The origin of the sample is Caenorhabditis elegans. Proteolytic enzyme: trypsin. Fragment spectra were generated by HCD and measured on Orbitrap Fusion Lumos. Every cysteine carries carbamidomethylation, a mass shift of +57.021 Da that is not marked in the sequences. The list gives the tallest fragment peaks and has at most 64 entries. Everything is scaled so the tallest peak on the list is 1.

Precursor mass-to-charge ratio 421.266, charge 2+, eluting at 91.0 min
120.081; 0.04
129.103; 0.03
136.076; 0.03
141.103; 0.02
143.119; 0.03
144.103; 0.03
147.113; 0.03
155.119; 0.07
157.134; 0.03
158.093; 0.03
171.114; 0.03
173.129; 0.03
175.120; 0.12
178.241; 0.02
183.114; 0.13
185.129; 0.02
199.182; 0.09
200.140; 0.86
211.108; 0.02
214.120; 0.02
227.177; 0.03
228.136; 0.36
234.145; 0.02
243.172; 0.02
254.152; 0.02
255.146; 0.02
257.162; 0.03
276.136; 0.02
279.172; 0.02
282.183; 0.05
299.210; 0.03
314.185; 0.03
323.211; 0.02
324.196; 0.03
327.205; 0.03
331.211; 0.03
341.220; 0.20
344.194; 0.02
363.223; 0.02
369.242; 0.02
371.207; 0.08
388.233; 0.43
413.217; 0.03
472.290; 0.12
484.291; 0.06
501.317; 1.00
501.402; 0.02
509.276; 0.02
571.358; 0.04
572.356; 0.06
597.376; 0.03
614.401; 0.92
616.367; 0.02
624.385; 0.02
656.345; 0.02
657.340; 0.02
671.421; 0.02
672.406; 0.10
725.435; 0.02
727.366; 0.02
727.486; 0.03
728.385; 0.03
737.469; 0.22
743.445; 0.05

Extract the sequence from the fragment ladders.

The precursor ion at m/z 421.266 carries charge 2+, so its neutral mass is 840.517 Da.

y ladder, starting at 19.018 for water plus a proton, read from the C-terminus:
y1 175.120: +156.102 = R
y(n) 331.211: +156.091 = a gap (could be R, or G + V, in either order)
y(n) 388.233: +57.022 = G
y(n) 501.317: +113.084 = L/I
y(n) 614.401: +113.084 = L/I
y(n) 727.486: +113.085 = L/I
Step from the last y ion to MH+: 114.04 = N

b ladder, starting at 1.007 for a proton, read from the N-terminus:
b2 228.136: +227.129 = a gap (could be A + R, or L/I + N, or Q + V, in either order)
b3 341.220: +113.084 = L/I

What the steps support is NLLLG[gap 156.091]R; they leave the rest open. L is written for L/I.

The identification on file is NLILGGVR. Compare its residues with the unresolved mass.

156.091: GV, 156.090 by calculation
Peptide mass: 840.518 Da (calculated).

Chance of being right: 0.99
Marked peaks:
501.317 → y5
614.401 → y6
200.140 → a2
388.233 → y4
228.136 → b2
341.220 → b3
175.120 → y1
199.182 → int LI-CO
371.207 → y4-NH3
484.291 → y5-NH3
227.177 → int LI
314.185 → y3-NH3
158.093 → y1-NH3
597.376 → y6-NH3
171.114 → int LG
327.205 → int LGGV
143.119 → int LG-CO
331.211 → y3
727.486 → y7
324.196 → b3-NH3
257.162 → y2-NH3
323.211 → b3-H2O
211.108 → b2-NH3
214.120 → int GGV